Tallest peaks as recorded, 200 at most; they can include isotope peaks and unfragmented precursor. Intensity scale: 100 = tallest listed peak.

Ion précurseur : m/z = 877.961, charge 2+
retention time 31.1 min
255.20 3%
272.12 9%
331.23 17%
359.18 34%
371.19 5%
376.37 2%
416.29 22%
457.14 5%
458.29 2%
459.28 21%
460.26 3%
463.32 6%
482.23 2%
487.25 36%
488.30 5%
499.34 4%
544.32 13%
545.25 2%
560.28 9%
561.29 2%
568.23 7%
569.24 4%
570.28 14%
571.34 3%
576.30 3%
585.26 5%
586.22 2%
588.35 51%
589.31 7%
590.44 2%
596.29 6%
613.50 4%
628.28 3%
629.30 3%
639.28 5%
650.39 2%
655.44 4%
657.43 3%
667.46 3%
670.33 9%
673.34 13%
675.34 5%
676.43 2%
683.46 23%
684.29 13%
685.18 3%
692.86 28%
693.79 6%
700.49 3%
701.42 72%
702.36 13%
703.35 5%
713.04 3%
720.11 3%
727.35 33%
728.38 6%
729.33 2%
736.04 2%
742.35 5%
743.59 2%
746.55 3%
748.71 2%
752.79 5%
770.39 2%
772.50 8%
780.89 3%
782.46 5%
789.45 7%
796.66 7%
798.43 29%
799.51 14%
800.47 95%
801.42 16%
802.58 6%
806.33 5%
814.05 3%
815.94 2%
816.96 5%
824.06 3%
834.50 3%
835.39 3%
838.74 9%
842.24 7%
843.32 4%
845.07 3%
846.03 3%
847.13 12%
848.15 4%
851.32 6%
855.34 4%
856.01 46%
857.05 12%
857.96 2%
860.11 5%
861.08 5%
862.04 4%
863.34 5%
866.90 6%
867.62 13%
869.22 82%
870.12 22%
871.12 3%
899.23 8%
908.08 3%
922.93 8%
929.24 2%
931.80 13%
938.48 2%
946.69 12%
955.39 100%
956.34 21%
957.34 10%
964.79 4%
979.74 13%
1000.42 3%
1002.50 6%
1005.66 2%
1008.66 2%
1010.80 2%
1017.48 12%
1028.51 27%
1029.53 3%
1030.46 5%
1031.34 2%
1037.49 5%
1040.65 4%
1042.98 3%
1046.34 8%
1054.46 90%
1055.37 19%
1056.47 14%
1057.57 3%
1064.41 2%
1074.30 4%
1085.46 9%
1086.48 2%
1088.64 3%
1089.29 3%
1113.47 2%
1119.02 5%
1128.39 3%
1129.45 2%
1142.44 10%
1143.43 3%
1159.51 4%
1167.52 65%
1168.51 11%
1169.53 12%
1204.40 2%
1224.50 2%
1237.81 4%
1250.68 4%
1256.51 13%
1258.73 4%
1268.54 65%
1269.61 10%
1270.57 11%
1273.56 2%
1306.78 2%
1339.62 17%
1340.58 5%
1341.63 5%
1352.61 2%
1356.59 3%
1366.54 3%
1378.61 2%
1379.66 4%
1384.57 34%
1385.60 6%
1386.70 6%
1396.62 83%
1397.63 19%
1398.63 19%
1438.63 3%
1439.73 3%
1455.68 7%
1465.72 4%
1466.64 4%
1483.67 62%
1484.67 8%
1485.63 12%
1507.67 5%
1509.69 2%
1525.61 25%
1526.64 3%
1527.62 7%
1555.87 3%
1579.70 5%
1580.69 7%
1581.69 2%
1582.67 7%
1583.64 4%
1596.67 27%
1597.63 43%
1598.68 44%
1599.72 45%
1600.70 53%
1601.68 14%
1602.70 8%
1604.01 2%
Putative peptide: (+229.16)-EGATLVC(+125.05)GGNQVPR, confident, 99%
Modifications: a TMT 6/10/11-plex tag on the N-terminus and N-ethylmaleimide on C7
Theoretical neutral mass: 1753.8984 Da
Bonds covered: 13 of 13
Source protein: Cytosolic 10-formyltetrahydrofolate dehydrogenase (Aldh1l1, Q8R0Y6)
Species: Mus musculus
Precursor neutral mass: 1753.907 Da
Order not fixed by the main ion series: none
Annotation: y2 = 272.12, a1 = 331.23, b1 = 359.18, y3 = 371.19, b2 = 416.29, a3 = 459.28, y4-NH3 = 482.23, b3 = 487.25, b3 M+1 = 488.30, y4 = 499.34, a4 = 560.28, b4-H2O = 570.28, b4-H2O M+1 = 571.34, b4 = 588.35, b4 M+1 = 589.31, y5-NH3 = 596.29, y6 = 670.33, a5 = 673.34, b5-H2O = 683.46, b5-H2O M+1 = 684.29, b5 = 701.42, b5 M+1 = 702.36, y7 = 727.35, y7 M+1 = 728.38, a6 = 772.50, b6-H2O = 782.46, b6 = 800.47, b6 M+1 = 801.42, precursor-H2O²⁺ = 869.22, y8 = 955.39, y8 M+1 = 956.34, b7 = 1028.51, b7 M+1 = 1029.53, y9-NH3 = 1037.49, y9 = 1054.46, y9 M+1 = 1055.37, b8 = 1085.46, b8 M+1 = 1086.48, b9 = 1142.44, b9 M+1 = 1143.43, y10 = 1167.52, y10 M+1 = 1168.51, b10 = 1256.51, y11 = 1268.54, y11 M+1 = 1269.61, y12 = 1339.62, y12 M+1 = 1340.58, y13-H2O = 1378.61, y13-NH3 = 1379.66, b11 = 1384.57, b11 M+1 = 1385.60, y13 = 1396.62, y13 M+1 = 1397.63, b12-H2O = 1465.72, b12-NH3 = 1466.64, b12 = 1483.67, b12 M+1 = 1484.67, b13 = 1580.69, b13 M+1 = 1581.69

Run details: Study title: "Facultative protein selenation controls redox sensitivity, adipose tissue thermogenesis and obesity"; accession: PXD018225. The analysed material came from Mus musculus. The digest was prepared with trypsin. Spectra were acquired by CID fragmentation; the instrument was LTQ Orbitrap Velos. MS2 resolution: low (0.5 m/z tolerance).